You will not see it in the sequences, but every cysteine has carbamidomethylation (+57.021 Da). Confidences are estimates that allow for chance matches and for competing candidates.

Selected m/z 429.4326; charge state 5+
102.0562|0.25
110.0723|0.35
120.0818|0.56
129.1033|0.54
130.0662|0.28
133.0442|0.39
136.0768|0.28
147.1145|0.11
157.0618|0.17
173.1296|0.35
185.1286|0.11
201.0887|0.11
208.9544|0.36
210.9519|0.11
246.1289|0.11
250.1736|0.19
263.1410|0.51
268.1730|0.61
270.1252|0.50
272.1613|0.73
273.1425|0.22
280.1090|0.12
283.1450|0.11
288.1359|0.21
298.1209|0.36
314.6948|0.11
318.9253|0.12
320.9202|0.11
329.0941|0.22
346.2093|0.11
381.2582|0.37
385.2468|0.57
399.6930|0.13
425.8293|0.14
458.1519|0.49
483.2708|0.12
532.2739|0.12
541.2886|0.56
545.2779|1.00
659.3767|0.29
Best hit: RKELETFKAELDAEHAQK
Confidence: possible
Fragment ions: 102.0562 [immonium E]; 110.0723 [immonium H]; 120.0818 [immonium F]; 129.1033 [y1-H2O+]; 147.1145 [y1+]; 268.1730 [b2-NH3+]; 346.2093 [y3+]; 399.6930 [y7++]; 425.8293 [parent-H2O^5]; 483.2708 [y4+]

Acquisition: Material from Homo sapiens was analysed. The sample: extract: whole proteome; method: triplex SILAC (light/medium/heavy), basic reversed-phase fractionation, Q Exactive; silac mix: light DMSO, medium lenalidomide 1 uM, heavy lenalidomide 10 uM; fraction: 19. Cleaved with trypsin. Ion dissociation was performed by HCD.